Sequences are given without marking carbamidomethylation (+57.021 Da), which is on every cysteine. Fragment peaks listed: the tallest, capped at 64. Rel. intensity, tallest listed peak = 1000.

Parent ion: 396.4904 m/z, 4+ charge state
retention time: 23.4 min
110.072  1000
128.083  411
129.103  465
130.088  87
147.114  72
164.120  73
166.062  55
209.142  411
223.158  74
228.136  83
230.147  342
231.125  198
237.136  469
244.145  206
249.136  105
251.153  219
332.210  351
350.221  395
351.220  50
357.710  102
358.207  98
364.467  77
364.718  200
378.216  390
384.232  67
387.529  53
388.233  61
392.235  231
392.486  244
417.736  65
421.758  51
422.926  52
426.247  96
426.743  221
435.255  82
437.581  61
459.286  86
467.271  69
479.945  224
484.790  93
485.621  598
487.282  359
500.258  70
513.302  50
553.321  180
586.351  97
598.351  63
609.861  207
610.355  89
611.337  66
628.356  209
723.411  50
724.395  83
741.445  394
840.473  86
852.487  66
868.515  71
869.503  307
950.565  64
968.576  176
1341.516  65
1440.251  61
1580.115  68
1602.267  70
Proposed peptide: KHVLHVQLNRPNK
Estimated probability: 99%
Lower-ranked matches: none
Bonds covered: 9 of 12
Protein: Delta(3,5)-Delta(2,4)-dienoyl-CoA isomerase, mitochondrial (ECH1, Q13011)
Measured neutral mass: 1581.932 Da
Order not shown by the fragments: H2-V3, N9-R10, P11-N12
Matched peaks:
immonium H	110.072
y1-H2O	129.103
y1-NH3	130.088
y1	147.114
b2-NH3	249.136
int HVL	350.221
y3	358.207
y12^4+	364.467
prec-NH3^4+	392.235
prec-NH3^4+ isotope	392.486
b7^2+	421.758
y7-NH3^2+	426.743
y7^2+	435.255
y8^2+	484.790
y12^3+	485.621
int HVLH	487.282
y9^2+	553.321
b5-NH3	598.351
y10^2+	609.861
y5-NH3	611.337
y5	628.356
y6	741.445
y7-NH3	852.487
y7	869.503
y8	968.576

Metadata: Sample organism: Homo sapiens. The fragmentation method was HCD.